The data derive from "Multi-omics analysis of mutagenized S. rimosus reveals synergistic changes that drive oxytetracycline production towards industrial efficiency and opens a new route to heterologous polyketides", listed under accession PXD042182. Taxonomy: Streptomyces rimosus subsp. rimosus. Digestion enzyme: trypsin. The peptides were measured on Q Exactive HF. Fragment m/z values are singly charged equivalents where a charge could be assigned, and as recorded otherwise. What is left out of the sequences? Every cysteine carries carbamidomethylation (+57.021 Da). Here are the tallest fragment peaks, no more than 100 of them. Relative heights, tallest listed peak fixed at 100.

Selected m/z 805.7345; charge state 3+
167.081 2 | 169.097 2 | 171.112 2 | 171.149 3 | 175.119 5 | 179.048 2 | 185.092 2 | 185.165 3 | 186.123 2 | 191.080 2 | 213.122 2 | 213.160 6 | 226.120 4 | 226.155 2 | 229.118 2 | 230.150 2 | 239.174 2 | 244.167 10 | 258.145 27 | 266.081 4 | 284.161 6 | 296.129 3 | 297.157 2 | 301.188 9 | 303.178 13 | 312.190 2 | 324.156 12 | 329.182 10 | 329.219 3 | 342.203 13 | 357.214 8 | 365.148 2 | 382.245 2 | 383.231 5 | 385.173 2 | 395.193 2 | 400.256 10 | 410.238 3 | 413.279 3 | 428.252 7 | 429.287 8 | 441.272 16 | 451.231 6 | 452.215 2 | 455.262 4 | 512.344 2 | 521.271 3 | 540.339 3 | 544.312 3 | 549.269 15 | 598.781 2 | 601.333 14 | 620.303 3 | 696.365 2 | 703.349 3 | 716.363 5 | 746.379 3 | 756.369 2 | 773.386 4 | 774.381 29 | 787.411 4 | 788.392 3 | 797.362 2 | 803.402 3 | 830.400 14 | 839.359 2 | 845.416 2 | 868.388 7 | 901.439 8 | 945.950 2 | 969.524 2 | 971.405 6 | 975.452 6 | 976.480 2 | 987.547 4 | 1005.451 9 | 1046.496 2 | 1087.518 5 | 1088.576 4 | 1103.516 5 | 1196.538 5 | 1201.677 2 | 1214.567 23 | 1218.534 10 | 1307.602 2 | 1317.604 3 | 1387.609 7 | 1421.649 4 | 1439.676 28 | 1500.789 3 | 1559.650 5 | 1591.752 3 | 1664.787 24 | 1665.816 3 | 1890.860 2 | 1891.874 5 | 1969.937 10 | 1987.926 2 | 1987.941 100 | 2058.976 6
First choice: SGLVAPPEPGAPGAPSEAGGN(deam)GDGKPK - very high, 98%
PTMs: deamidation on N21; Chemical formula: C103H163N29O38; Cleavages seen: 15 of 26; From protein: NADH-quinone oxidoreductase subunit B (nuoB, A0ABY3Z4E8); Protein positions: 218-244; Taxon: Streptomyces rimosus; Measured neutral mass: 2414.182 Da
Labelled peaks: 167.081 -> int(PS-18) | 169.097 -> int(AP) | 171.112 -> int(GL) | 185.092 -> int(PS) | 185.165 -> int(LV-28) | 186.123 -> int(GK) | 213.160 -> int(LV) | 226.120 -> int(PGA) | 226.155 -> y_2-18 | 230.150 -> a_3 | 244.167 -> y_2 | 258.145 -> b_3 | 297.157 -> int(APGA) | 324.156 -> int(PPE) | 329.219 -> a_4 | 357.214 -> b_4 | 385.173 -> int(APSE) | 395.193 -> int(APPE) | 400.256 -> a_5 | 410.238 -> b_5-18 | 428.252 -> b_5 | 429.287 -> y_4 | 451.231 -> int(PGAPGA) | 452.215 -> int(PEPGA) | 544.312 -> y_5 | 549.269 -> int(PPEPGA) | 598.781 -> y_13-18(2+) | 601.333 -> y_6 | 716.363 -> y_7 | 773.386 -> y_8 | 830.400 -> y_9 | 901.439 -> y_10 | 945.950 -> y_21(2+) | 1214.567 -> y_13 | 1439.676 -> y_16 | 1664.787 -> y_19 | 1969.937 -> y_22-18 | 1987.941 -> y_22 | 2058.976 -> y_23